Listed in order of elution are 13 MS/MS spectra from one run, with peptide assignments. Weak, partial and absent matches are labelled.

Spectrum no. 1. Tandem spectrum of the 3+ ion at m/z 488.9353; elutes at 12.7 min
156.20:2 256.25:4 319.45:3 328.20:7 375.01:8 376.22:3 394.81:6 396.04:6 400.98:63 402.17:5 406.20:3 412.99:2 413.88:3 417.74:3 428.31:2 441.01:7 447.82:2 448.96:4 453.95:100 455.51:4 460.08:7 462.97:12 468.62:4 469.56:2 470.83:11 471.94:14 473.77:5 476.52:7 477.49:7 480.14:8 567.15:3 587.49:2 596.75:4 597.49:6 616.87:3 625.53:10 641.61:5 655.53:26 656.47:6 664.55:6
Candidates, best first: unidentified

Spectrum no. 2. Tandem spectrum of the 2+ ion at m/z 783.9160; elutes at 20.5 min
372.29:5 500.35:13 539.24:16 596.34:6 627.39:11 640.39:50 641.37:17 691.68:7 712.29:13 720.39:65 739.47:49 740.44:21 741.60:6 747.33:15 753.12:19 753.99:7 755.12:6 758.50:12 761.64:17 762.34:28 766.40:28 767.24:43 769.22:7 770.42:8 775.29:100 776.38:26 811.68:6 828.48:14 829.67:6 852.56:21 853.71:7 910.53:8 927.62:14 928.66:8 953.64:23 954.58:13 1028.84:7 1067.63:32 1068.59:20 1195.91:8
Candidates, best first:
- (cam)-KGEKNTIVTSYNR - 0.45
- K(cam)GEKNTIVTSYNR - 0.25
The fragments leave the site open.
Matched peaks under the best match: {"775.29": "parent-18^2", "640.39": "y5", "739.47": "y6", "1067.63": "y9", "953.64": "y8", "852.56": "y7", "740.44": "y6 iso1", "1068.59": "y9 iso1", "641.37": "y5 iso1", "539.24": "y4", "927.62": "b8", "828.48": "b7", "954.58": "y8 iso1", "500.35": "b4", "928.66": "b8 iso1", "910.53": "b8-17", "1195.91": "y10", "853.71": "y7 iso1", "691.68": "y12^2", "1028.84": "b9", "829.67": "b7 iso1", "596.34": "b5-18", "372.29": "b3"}

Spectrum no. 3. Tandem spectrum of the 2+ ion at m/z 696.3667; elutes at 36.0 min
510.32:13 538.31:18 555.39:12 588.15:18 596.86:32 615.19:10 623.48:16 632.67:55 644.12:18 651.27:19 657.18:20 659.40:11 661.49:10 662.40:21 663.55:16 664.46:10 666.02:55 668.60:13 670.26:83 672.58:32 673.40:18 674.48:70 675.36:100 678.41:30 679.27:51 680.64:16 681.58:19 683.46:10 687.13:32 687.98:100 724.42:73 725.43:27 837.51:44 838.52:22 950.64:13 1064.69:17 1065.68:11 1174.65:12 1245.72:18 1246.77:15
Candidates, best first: none found

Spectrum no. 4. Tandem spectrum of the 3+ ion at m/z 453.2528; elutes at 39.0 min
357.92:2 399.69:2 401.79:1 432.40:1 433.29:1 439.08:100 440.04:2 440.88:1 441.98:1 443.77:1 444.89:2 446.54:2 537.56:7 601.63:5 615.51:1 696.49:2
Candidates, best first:
- (carb)-LKDDEVAQLRK - 0.35
Matched peaks: {"537.56": "y9^2", "601.63": "y10^2", "357.92": "y6^2"}

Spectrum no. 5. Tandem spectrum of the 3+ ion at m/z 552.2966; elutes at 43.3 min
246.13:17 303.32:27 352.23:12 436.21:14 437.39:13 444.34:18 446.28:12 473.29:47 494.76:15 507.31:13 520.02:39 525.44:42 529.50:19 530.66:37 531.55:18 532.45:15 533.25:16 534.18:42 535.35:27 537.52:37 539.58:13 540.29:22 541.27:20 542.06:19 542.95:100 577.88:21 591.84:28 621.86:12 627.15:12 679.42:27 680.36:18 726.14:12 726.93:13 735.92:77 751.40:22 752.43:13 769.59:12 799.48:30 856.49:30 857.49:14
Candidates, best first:
- ALIDQEVKN(deam)GIPSNR - 0.85
Protein: Acyl-protein thioesterase 1 (Lypla1, P97823)
Matched peaks: {"735.92": "y13^2", "473.29": "y4", "591.84": "b11^2", "679.42": "y12^2", "751.40": "b7-18", "752.43": "b7-18 iso1", "621.86": "y11^2", "769.59": "b7"}

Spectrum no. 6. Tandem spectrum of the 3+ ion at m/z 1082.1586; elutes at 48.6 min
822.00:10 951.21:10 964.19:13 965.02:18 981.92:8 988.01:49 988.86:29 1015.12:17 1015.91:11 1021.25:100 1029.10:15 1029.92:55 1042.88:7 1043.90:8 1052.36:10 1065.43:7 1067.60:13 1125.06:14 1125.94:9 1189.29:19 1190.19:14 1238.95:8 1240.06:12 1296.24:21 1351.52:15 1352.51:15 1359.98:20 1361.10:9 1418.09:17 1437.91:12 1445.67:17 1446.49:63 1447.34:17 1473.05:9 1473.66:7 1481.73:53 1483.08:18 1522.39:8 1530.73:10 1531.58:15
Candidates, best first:
- AIVAGDQNVEYK(cam)GTVWHKDC(cam)FTC(cam)SNC(cam)K - 0.15
- AIVAGDQNVEYKGTVWHK(cam)DC(cam)FTC(cam)SNC(cam)K - 0.10
- AIVAGDQNVEYKGTVWH(cam)KDC(cam)FTC(cam)SNC(cam)K - 0.05
The fragments leave the site open.
Matched peaks under the best match: {"1021.25": "y25^3", "988.01": "y24^3", "1359.98": "y21^2 or b23-18^2", "1189.29": "y18^2", "1445.67": "y23^2", "1530.73": "y25^2", "822.00": "y12^2", "1238.95": "b21^2 or y19^2", "981.92": "y24-18^3", "1042.88": "y16^2"}

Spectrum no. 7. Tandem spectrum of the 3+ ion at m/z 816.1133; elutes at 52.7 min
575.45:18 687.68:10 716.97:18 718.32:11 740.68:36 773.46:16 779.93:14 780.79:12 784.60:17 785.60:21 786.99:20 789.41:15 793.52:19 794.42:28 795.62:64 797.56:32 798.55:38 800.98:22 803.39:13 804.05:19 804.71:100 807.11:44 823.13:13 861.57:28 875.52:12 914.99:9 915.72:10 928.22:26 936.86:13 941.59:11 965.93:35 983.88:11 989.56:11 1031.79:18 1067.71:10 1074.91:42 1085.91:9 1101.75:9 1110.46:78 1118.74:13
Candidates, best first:
- QVASMTK(cam)PTTIIEKNGDTITIK - 0.30
Matched peaks: {"1110.46": "y20^2", "1074.91": "y19^2", "740.68": "y20^3", "965.93": "y17^2", "861.57": "y8", "793.52": "b14^2", "716.97": "y19^3", "575.45": "y5", "784.60": "b14-18^2", "936.86": "b17^2", "803.39": "b7", "1118.74": "y10", "989.56": "y9", "914.99": "y16^2"}

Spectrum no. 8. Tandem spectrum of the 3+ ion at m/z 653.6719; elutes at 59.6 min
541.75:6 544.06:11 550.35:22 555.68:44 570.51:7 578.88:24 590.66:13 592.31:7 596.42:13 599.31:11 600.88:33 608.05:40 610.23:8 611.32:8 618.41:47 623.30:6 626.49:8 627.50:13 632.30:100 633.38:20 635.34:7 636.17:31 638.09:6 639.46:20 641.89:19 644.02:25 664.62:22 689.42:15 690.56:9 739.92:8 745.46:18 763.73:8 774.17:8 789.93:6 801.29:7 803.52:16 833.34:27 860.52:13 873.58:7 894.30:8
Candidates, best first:
- (cam)-ANVKGYLGPEQLPDC(cam)LK - 0.20
- ANVK(cam)GYLGPEQLPDC(cam)LK - 0.15
The fragments leave the site open.
Matched peaks under the best match: {"632.30": "y5", "608.05": "b11^2", "578.88": "y10^2", "664.62": "b12^2", "550.35": "y9^2", "633.38": "y5 iso1", "745.46": "y6", "803.52": "b7", "860.52": "b8", "544.06": "b10^2", "873.58": "y7", "635.34": "y11^2"}

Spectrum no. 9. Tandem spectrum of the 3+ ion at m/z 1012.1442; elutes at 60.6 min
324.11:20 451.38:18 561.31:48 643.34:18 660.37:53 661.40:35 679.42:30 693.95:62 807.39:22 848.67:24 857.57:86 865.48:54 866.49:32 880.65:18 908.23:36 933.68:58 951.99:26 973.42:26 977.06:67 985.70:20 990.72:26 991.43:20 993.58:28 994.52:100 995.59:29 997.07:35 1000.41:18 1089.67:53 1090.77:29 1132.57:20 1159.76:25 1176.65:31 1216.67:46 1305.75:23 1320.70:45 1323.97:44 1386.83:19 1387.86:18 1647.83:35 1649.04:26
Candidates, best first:
- SNSVDTGPSSSLSTPTEPLSPTSSLGEERN at M+1 - 0.90
Protein: Glycogen [starch] synthase, muscle (Gys1, Q9Z1E4)
Matched peaks: {"857.57": "y16^2", "693.95": "y13^2", "1089.67": "y10", "1320.70": "b14", "1323.97": "y26^2", "908.23": "y17^2", "1647.83": "b17", "1176.65": "y11", "1090.77": "y10 iso1", "973.42": "b20^2", "848.67": "y16-18^2", "1132.57": "b12", "991.43": "a11", "1386.83": "y13", "1387.86": "y13 iso1", "643.34": "b7-18"}

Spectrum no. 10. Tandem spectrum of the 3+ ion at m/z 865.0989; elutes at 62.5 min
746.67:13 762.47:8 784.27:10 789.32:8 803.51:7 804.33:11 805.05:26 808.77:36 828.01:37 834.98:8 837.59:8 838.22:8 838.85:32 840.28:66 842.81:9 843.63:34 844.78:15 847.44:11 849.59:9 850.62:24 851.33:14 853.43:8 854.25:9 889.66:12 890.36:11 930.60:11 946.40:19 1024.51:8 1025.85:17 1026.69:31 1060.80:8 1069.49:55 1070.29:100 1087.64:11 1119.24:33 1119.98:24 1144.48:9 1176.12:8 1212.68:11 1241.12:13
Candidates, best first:
- LGGEVSC(cam)LVAGTK(cam)C(cam)DKVVQDLC(cam)K - 0.15
- LGGEVSC(cam)LVAGTKC(cam)DK(cam)VVQDLC(cam)K - 0.15
The fragments leave the site open.
Matched peaks under the best match: {"840.28": "y14^2", "1069.49": "y18^2", "808.77": "y21^3", "1119.24": "y19^2", "946.40": "y16^2", "746.67": "y19^3", "889.66": "y15^2", "804.33": "y13^2", "1087.64": "b20^2 or y9-17", "1144.48": "b12", "762.47": "y6"}

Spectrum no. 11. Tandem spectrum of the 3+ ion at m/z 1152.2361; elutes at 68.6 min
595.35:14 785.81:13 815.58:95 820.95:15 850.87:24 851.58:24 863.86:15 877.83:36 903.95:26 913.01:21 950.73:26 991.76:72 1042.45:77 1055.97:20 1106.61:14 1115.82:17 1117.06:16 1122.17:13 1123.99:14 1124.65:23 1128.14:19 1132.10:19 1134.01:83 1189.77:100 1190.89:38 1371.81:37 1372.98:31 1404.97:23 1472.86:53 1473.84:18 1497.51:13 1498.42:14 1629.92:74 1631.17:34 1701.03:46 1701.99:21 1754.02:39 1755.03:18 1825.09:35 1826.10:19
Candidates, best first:
- FFNEVFRDSTQTPAIAPQSQPAATDSSVSVQK at M+1 - 0.75
- FFNEVFR(cit)DSTQTPAIAPQSQPAATDSSVSVQK - 0.10
Protein: Carnitine O-palmitoyltransferase 2, mitochondrial (Cpt2, P52825)
Matched peaks under the best match: {"1189.77": "y12", "815.58": "y16^2", "1042.45": "y21^2", "1629.92": "y16", "991.76": "y20^2", "1472.86": "b12", "1701.03": "y17", "1754.02": "b15", "1190.89": "y12 iso1", "1371.81": "b11", "877.83": "b15^2", "1825.09": "b16", "1372.98": "b11 iso1", "950.73": "y9", "850.87": "y17^2", "1124.65": "b9-18", "1701.99": "y17 iso1", "913.01": "b16^2", "1826.10": "b16 iso1", "1755.03": "b15 iso1", "1473.84": "b12 iso1", "820.95": "b14^2", "1497.51": "b28^2", "785.81": "b13^2"}

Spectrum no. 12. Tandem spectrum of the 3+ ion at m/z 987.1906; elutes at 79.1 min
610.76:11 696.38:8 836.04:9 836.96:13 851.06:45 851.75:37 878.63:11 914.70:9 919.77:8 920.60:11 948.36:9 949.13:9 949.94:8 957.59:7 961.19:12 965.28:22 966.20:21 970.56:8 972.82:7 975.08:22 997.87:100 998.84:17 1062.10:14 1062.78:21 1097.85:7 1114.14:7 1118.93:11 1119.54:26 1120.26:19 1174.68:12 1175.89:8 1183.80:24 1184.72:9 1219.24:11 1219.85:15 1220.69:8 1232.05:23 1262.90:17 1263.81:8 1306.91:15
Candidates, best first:
- SLFSSAENEPPVPLVGNWRPPQPVKGR at M+1 - 0.60
- SLFSSAEN(deam)EPPVPLVGNWRPPQPVKGR - 0.25
Protein: Carbonic anhydrase 3 (Ca3, P16015)
Matched peaks under the best match: {"997.87": "y18^2", "851.06": "y15^2", "1119.54": "y20^2", "1183.80": "y21^2", "965.28": "b9", "1262.90": "y23^2", "1062.10": "y19^2", "1174.68": "y21-18^2", "1219.24": "y22^2", "878.63": "y8", "948.36": "b9-17", "696.38": "y12^2"}

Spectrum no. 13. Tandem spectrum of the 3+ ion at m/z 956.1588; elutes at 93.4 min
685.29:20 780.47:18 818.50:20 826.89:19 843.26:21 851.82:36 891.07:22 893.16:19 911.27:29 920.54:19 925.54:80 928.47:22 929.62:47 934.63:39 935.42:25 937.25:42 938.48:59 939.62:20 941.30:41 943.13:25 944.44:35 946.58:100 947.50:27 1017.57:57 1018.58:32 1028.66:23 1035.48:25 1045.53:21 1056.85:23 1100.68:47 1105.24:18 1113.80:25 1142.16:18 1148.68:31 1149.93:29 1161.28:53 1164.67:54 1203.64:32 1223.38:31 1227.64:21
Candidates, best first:
- AGLSLKDM(ox)DLIDVN(deam)EAFAPQFLSVQK - 0.80
Matched peaks: {"946.58": "y8", "925.54": "b17^2", "1017.57": "y9", "1164.67": "y10", "851.82": "b16^2", "1018.58": "y9 iso1", "1203.64": "b22^2", "928.47": "y8-18", "685.29": "b7 or b13-18^2"}

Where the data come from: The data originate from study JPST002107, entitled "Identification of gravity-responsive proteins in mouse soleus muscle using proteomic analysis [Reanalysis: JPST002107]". The sample was taken from Mus musculus. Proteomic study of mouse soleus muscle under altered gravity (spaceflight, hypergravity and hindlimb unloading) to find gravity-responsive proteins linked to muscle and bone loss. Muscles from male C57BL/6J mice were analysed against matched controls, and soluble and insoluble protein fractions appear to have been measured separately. Proteins were digested with trypsin. Fragment spectra were generated by CID and measured on LTQ Orbitrap Elite. The fragment scans are low resolution (about ±0.5 m/z).